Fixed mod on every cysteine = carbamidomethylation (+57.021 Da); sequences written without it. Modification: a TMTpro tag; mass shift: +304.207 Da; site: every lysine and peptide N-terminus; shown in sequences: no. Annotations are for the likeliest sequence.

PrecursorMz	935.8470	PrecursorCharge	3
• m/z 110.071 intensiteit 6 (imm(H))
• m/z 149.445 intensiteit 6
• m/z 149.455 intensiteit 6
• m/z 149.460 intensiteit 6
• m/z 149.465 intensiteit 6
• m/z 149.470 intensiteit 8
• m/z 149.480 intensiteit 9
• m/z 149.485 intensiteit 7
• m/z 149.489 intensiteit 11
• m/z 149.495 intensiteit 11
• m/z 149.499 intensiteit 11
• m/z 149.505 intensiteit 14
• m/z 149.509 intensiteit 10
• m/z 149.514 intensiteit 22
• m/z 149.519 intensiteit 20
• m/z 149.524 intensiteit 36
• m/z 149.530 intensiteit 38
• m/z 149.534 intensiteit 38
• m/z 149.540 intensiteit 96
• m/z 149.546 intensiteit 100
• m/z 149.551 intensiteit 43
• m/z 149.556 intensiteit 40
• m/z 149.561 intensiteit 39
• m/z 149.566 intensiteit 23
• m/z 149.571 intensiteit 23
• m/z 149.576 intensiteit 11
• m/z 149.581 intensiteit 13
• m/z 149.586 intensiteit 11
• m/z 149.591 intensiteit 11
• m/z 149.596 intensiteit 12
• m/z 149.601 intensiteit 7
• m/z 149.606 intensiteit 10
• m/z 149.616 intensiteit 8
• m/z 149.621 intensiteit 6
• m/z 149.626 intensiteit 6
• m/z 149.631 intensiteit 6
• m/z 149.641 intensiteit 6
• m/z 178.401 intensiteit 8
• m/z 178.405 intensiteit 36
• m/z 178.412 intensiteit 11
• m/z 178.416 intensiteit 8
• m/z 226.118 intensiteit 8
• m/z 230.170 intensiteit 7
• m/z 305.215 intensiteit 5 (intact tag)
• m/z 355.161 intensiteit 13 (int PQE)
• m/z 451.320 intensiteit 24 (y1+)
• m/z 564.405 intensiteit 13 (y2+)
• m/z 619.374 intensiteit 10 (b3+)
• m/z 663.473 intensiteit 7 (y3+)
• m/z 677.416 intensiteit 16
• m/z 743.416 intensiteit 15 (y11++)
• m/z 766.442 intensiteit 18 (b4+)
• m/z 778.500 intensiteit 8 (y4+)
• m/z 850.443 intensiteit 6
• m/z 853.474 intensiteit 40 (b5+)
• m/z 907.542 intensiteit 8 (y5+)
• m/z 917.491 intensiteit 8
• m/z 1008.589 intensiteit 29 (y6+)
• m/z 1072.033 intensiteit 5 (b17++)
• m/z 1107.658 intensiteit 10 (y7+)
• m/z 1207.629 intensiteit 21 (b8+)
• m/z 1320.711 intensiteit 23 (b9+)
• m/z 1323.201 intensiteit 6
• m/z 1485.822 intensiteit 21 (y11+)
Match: SNIFSPQELPGSHVTEDVLK
Probability correct: 0.99
Mods: only the fixed ones
Calculated mass: 2804.5206 Da
Precursor error: -0.5 ppm
Species: Homo sapiens
Stretches of unproven order: S1-I3, P6-E8, P10-H13

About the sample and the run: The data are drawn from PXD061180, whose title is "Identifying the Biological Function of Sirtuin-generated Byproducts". Sample: Homo sapiens. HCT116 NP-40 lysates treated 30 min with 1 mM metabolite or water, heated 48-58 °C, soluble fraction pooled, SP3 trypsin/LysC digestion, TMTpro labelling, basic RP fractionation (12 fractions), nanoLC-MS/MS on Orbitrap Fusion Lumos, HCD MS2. Sample details: strain: HCT116; material: cell lysate; extract: soluble fraction after 48-58 °C heat gradient; multiplexed treatments: water control, O-acetyl-ADP-ribose, ADP-ribose, nicotinamide, NAD, AMP (1 mM each). The protease used was trypsin. Recorded with HCD fragmentation (instrument: Orbitrap Fusion Lumos).